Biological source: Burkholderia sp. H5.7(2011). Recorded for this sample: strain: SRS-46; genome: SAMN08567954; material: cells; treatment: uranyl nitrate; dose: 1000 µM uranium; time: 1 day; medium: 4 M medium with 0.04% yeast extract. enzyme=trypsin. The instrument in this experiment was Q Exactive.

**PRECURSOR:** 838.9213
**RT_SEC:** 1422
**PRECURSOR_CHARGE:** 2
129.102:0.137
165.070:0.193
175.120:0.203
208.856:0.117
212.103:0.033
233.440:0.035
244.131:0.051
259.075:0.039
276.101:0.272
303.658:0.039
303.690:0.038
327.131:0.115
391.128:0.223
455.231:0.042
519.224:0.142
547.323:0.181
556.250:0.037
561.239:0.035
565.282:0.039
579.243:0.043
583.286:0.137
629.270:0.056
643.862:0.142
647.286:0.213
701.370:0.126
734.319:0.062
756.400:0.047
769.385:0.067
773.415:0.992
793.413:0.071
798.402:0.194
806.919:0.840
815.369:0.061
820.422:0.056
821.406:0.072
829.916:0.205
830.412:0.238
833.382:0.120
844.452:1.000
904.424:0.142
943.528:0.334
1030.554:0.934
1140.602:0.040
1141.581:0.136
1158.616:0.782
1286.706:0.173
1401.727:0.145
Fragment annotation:
175.12: y1+
212.10: b2-CH4SO+
244.13: DK internal
259.08: b2-NH3+
276.10: b2+
327.13: b3-CH4SO+
391.13: b3+
519.22: b4+
547.32: y5+
583.29: b5-CH4SO+
629.27: b5-H2O+
643.86: y12++
647.29: b5+
701.37: y13++
734.32: b6+
756.40: y7-NH3+
769.39: b7-CH4SO+
773.42: y7+
806.92: precursor-CH4SO++
815.37: b7-H2O+
829.92: precursor-H2O++
830.41: precursor-NH3++
833.38: b7+
844.45: y8+
904.42: b8+
943.53: y9+
1030.55: y10+
1140.60: y11-H2O+
1141.58: y11-NH3+
1158.62: y11+
1286.71: y12+
1401.73: y13+
Likeliest peptide: M[Oxidation]QDKQSVAPESTALR
Assignment confidence: 99%
Precursor mass error: +4.8 ppm; Bond coverage: 9 of 14; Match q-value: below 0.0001; Measured neutral mass: 1675.828 Da